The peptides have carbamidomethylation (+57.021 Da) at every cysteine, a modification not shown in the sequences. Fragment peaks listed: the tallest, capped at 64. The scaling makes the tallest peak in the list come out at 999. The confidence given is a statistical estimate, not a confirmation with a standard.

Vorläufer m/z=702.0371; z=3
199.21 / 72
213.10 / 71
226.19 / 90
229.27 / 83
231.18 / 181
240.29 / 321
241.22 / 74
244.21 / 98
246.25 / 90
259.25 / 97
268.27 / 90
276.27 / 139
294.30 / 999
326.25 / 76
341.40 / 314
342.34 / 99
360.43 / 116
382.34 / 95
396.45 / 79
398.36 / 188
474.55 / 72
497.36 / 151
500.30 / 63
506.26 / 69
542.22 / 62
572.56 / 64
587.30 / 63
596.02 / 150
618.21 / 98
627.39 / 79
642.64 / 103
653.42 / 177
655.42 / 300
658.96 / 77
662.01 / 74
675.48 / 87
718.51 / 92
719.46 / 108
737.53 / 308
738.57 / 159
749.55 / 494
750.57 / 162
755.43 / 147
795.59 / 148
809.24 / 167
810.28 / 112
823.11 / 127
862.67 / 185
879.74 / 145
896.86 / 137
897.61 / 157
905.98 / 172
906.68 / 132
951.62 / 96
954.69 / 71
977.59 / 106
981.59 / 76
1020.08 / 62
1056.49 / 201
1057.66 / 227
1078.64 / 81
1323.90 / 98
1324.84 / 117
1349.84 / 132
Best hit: ETEKPAVPETAGIKFPDFK
Est. probability: 0.99
Mods: none; Formula: C97H150N22O30; Error: +0.3 ppm; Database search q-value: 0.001; From protein: DNA methyltransferase 1-associated protein 1 (DMAP1, A0A8V1AAZ2); Location: 321-339; Protein's organism: Gallus gallus; Precursor neutral mass: 2103.089 Da; Order not shown by the fragments: E1-T2, E3-K4, P5-V7, P8-E9, G12-I13, P16-D17, F18-K19
Ion assignments: [(294.30, "y2"), (506.26, "y4"), (653.42, "y5"), (951.62, "y8"), (1349.84, "y12"), (675.48, "y12²⁺"), (809.24, "y15²⁺"), (231.18, "b2"), (755.43, "b7"), (981.59, "b9"), (542.22, "b10²⁺"), (1323.90, "b13"), (905.98, "b17²⁺"), (276.27, "y2-H2O"), (213.10, "b2-H2O"), (737.53, "b7-H2O"), (738.57, "b7-H2O M+1")]

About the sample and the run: This sample is of Gallus gallus origin. The digestion used trypsin. The experiment used LTQ Orbitrap Velos as its mass spectrometer. Fragment tolerance: 0.5 m/z.